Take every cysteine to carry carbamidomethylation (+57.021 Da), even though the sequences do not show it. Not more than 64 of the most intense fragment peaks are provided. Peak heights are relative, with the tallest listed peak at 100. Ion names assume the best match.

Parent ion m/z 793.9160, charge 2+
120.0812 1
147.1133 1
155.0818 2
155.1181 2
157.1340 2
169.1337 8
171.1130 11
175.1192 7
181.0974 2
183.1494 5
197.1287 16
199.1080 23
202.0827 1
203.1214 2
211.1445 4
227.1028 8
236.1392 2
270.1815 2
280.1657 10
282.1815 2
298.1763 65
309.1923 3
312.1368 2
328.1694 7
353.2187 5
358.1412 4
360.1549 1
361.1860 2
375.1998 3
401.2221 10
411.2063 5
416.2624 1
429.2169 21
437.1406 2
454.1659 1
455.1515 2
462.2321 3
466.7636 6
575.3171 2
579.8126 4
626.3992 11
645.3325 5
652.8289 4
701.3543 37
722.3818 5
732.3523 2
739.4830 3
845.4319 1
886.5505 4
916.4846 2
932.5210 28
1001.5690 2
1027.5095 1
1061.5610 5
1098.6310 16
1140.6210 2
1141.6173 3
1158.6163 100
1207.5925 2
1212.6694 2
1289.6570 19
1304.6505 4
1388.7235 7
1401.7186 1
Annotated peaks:
- imm. F, 120.0812
- int(PV-CO), 169.1337
- a2, 171.1130
- y1, 175.1192
- b2-H2O, 181.0974
- int(PI-CO), 183.1494
- int(PV), 197.1287
- b2, 199.1080
- int(PI), 211.1445
- int(PE), 227.1028
- a3, 270.1815
- b3-H2O, 280.1657
- b3, 298.1763
- int(PVM), 328.1694
- int(MPE), 358.1412
- y3, 361.1860
- a4, 401.2221
- b4-H2O, 411.2063
- b4, 429.2169
- y4, 462.2321
- y8++, 466.7636
- y5, 575.3171
- y10++, 579.8126
- y11++, 645.3325
- y6, 722.3818
- y8, 932.5210
- y9, 1061.5610
- y10, 1158.6163
- y11, 1289.6570
- y12, 1388.7235
Ranking: {"TPVMPEPIFITGER": "99%"}
Modifications: none
Molecular formula: C72H115N17O21S
Theoretical neutral mass: 1585.8174 Da
Precursor error: +0.0 ppm
Bond coverage: 10 of 13
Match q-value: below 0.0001
Source protein: DNA gyrase subunit B (gyrB, A1AZ36)
Protein positions: 249-262
Organism: Paracoccus denitrificans
Neutral mass: 1585.817 Da
Order taken from the database: T1-P2, P7-I8, G12-E13
Looks chimeric with: SSGGSNPDFLPLLQR (2+, m/z 794.41): y3 416.2624, y5 626.3992, y6 739.4830, y7 886.5505, y9 1098.6310, y10 1212.6694

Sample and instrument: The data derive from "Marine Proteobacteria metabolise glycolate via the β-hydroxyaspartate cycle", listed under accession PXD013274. Organism: Paracoccus denitrificans PD1222. Sample details: strain: PD1222; material: cells; time: mid-exponential phase; extract: SDS lysate, tryptic peptides (SP3). The proteins underwent trypsin digestion. Instrument for these spectra: Q Exactive.